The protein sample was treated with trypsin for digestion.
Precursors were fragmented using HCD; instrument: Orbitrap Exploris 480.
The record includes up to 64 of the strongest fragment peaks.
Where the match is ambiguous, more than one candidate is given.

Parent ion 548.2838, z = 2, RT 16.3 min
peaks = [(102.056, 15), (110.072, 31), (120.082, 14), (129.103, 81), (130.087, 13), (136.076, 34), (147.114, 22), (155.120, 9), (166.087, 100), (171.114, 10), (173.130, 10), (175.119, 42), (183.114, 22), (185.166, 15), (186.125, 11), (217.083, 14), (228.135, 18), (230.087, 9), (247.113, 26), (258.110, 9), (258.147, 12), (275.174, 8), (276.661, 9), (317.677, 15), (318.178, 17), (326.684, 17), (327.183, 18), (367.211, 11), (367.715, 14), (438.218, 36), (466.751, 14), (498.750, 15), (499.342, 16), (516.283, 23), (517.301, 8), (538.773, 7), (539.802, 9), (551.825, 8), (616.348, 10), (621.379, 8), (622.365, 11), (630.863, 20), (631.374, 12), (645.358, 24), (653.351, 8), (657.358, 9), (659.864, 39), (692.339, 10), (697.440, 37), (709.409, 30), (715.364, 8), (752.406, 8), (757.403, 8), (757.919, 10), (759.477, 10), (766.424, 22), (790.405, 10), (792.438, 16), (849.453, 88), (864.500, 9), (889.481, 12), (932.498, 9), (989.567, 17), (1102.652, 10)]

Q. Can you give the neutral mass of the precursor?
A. Applying (m/z − 1.00728) × 2 yields 1094.553 Da.

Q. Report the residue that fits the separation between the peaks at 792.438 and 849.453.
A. That is a gap of 57.015, so it matches glycine (G) (residue mass 57.021).

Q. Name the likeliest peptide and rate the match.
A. {"VM(ox)GFGAEIQK": "99%"}

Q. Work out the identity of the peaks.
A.
849.453 → y_8
129.103 → y_1-H2O
247.113 → b_2
645.358 → y_6
516.283 → precursor-CH4SO^2+
183.114 → b_2-CH4SO
147.114 → y_1
792.438 → y_7
498.750 → y_9^2+
102.056 → imm(E)
120.082 → imm(F)
466.751 → y_9-CH4SO^2+
130.087 → y_1-NH3
258.147 → y_2-NH3
258.110 → int(GAE)
275.174 → y_2
517.301 → y_4

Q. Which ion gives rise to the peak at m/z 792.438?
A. The peak at m/z 792.438 is y_7: the last 7 residues (FGAEIQK), charge 1+.

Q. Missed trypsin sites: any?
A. No, none.

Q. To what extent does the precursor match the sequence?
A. Using the theoretical m/z of 548.2788, one obtains an error of +9.1 ppm.

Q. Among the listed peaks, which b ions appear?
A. b2.